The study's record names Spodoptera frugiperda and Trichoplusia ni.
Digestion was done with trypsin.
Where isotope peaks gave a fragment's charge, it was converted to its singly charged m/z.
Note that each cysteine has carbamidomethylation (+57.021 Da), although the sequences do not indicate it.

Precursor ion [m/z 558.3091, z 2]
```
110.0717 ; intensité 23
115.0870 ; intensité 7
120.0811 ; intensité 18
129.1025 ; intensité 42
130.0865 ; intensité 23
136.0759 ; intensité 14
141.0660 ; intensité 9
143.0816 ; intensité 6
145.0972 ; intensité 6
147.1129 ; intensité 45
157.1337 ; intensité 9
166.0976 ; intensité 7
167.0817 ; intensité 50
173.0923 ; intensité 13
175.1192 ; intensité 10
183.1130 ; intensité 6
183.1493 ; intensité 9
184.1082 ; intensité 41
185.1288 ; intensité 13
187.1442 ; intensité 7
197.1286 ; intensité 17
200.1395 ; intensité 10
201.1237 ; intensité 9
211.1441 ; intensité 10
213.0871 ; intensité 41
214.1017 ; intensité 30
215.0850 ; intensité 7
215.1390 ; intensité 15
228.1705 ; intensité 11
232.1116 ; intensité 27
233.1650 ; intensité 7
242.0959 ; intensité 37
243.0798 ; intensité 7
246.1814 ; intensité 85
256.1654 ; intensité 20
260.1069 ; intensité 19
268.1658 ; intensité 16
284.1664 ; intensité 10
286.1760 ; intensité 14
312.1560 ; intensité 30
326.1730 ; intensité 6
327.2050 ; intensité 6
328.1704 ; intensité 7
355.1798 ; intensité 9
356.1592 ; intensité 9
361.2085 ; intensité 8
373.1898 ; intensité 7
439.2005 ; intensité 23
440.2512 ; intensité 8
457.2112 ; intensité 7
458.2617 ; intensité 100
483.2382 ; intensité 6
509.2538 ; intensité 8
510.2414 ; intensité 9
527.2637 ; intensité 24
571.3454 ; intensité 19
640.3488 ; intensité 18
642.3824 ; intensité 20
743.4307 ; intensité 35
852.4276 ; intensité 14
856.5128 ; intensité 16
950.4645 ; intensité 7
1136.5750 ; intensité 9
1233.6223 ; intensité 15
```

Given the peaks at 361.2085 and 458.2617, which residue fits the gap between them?
Taking the difference yields 97.0532, in agreement with proline (P), residue mass 97.0528.

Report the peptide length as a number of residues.
A total of 10 residues.

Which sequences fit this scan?
  QMITALPDVK: 99%

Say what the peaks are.
129.1025: y1-H2O, 130.0865: y1-NH3, 145.0972: TA-CO internal, 147.1129: y1, 157.1337: AL-CO internal, 173.0923: TA internal, 183.1493: LP-CO internal, 185.1288: AL internal, 187.1442: IT-CO internal, 197.1286: IT-H2O internal, 211.1441: LP internal, 213.0871: PD internal, 215.1390: IT internal, 228.1705: y2-H2O, 232.1116: a2, 242.0959: b2-H2O, 243.0798: b2-NH3, 246.1814: y2, 260.1069: b2, 286.1760: y5^2, 312.1560: PDV internal, 326.1730: LPD internal, 355.1798: b3-H2O, 361.2085: y3, 373.1898: b3, 440.2512: y4-H2O, 457.2112: b4-NH3, 458.2617: y4, 527.2637: b5-H2O, 571.3454: y5, 640.3488: b6-H2O, 642.3824: y6, 743.4307: y7, 852.4276: b8-H2O, 856.5128: y8

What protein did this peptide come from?
protein-serine/threonine phosphatase (LOC118266893, A0A9R0D0X7, Spodoptera frugiperda), residues 527 to 536 (shared; other genes: 1).